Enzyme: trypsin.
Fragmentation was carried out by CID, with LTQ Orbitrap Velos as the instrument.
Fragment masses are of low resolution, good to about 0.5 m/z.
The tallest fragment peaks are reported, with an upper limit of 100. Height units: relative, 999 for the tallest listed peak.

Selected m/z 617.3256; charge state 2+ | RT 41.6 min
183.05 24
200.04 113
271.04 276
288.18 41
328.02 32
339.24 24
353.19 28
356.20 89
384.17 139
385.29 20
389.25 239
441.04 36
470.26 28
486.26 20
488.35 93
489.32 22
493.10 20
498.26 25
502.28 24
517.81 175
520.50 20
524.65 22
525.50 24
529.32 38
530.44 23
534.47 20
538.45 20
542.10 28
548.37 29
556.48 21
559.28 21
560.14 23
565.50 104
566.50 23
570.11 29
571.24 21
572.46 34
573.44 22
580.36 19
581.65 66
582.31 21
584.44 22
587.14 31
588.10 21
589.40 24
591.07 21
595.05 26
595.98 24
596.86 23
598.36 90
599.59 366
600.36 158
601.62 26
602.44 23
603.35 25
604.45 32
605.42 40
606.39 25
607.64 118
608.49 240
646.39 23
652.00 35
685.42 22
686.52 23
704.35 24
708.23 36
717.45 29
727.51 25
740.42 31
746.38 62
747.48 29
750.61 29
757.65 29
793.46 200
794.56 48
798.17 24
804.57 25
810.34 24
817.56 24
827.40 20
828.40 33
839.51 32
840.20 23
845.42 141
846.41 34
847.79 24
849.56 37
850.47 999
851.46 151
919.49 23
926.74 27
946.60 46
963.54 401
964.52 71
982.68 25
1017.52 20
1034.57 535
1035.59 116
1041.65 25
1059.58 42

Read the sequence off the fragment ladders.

Precursor m/z = 617.3256, charge = 2+, neutral mass = 1232.637 Da.

y-ion series, C-terminus onward, starting at 19.018 (water plus a proton):
y2 288.18: +269.16 = a gap that may be L/I + R (this step gives no order)
y3 389.25: +101.07 = T
y4 488.35: +99.10 = V
y6 793.46: +305.11 = a gap that may be C(+71.04) + M (this step gives no order)
y7 850.47: +57.01 = G
y8 963.54: +113.07 = L/I
y9 1034.57: +71.03 = A
Last y ion to whole peptide (MH+): 199.07 = a gap that may be A + K/Q (this step gives no order)

b series, N-terminal residue first, counted from a proton (1.007):
b2 200.04: +199.03 = a gap that may be A + K/Q (this step gives no order)
b3 271.04: +71.00 = A
b4 384.17: +113.13 = L/I
b? 746.38: +362.21 = a gap, left open
b? 845.42: +99.04 = V
b? 1059.58: +214.16 = a gap that may be D + V, or L/I + T (this step gives no order)
Beyond the last b ion, up to the whole peptide (MH+, less water): 156.05 = R

Joining the ladders at b 1059.58 and y 288.18: 113.11 = L/I

Putting the steps together: [199.03]ALG[305.11]VTLR. This is not a full sequence. Any L could be I.

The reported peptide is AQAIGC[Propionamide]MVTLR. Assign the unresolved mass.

199.03 = AQ (calculated 199.096)
305.11 = C[Propionamide]M (calculated 305.087)
The whole peptide comes to 1232.637 Da, against 1232.637 measured.

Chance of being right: 99%
Explained peaks: b2-NH3 (183.05); b2 (200.04); b3 (271.04); y2 (288.18); a4 (356.20); b4 (384.17); b4 13C (385.29); y3 (389.25); y4 (488.35); y4 13C (489.32); y9 2+ (517.81); b6-NH3 (598.36); parent-H2O 2+ (608.49); b7 (746.38); b7 13C (747.48); y6 (793.46); y6 13C (794.56); b8-H2O (827.40); b8-NH3 (828.40); b8 (845.42); b8 13C (846.41); y7 (850.47); y7 13C (851.46); y8 (963.54); y8 13C (964.52); y9-NH3 (1017.52); y9 (1034.57); y9 13C (1035.59); b10 (1059.58)